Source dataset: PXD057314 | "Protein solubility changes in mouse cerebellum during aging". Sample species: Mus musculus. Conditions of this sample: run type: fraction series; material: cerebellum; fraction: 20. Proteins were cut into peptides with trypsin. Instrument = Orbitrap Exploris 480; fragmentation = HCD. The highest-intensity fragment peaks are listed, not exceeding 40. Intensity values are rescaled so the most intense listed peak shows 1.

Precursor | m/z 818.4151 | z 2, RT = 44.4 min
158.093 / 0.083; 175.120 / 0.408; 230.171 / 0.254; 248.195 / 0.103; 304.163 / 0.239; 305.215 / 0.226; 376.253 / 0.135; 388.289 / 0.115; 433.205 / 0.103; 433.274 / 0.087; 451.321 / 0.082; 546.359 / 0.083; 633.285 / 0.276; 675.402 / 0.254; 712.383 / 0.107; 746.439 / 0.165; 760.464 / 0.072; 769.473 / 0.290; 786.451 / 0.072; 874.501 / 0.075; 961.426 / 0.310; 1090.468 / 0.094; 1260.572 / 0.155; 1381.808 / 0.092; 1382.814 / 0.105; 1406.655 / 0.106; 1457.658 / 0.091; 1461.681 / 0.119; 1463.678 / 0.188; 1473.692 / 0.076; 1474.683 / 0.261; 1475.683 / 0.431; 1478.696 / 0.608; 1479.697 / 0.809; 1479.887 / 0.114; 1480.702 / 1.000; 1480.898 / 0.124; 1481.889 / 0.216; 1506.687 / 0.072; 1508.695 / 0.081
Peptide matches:
1. (tmtpro)-AGLEAQEAEEER	confident
Chemical formula: C61[13C]7H111N17[15N]2O27; Calculated monoisotopic mass: 1634.8072 Da; Precursor error: +5.1 ppm; Matched intensity: 33%; Source protein: Nesprin-2 (Syne2, Q6ZWQ0); Protein positions: 3336-3347; Precursor neutral mass: 1634.816 Da
Labelled peaks:
158.093 / 0.083 "y1-NH3+"; 175.120 / 0.408 "y1+"; 230.171 / 0.254 "none"; 248.195 / 0.103 "none"; 304.163 / 0.239 "y2+"; 305.215 / 0.226 "tag ion"; 376.253 / 0.135 "b1+"; 388.289 / 0.115 "none"; 433.205 / 0.103 "y3+"; 433.274 / 0.087 "b2+"; 451.321 / 0.082 "none"; 546.359 / 0.083 "b3+"; 633.285 / 0.276 "y5+"; 675.402 / 0.254 "b4+"; 712.383 / 0.107 "none"; 746.439 / 0.165 "b5+"; 760.464 / 0.072 "none"; 769.473 / 0.290 "none"; 786.451 / 0.072 "none"; 874.501 / 0.075 "b6+"; 961.426 / 0.310 "y8+"; 1090.468 / 0.094 "y9+"; 1260.572 / 0.155 "y11+"; 1381.808 / 0.092 "none"; 1382.814 / 0.105 "none"; 1406.655 / 0.106 "none"; 1457.658 / 0.091 "none"; 1461.681 / 0.119 "none"; 1463.678 / 0.188 "none"; 1473.692 / 0.076 "none"; 1474.683 / 0.261 "none"; 1475.683 / 0.431 "none"; 1478.696 / 0.608 "none"; 1479.697 / 0.809 "none"; 1479.887 / 0.114 "none"; 1480.702 / 1.000 "none"; 1480.898 / 0.124 "none"; 1481.889 / 0.216 "none"; 1506.687 / 0.072 "none"; 1508.695 / 0.081 "none"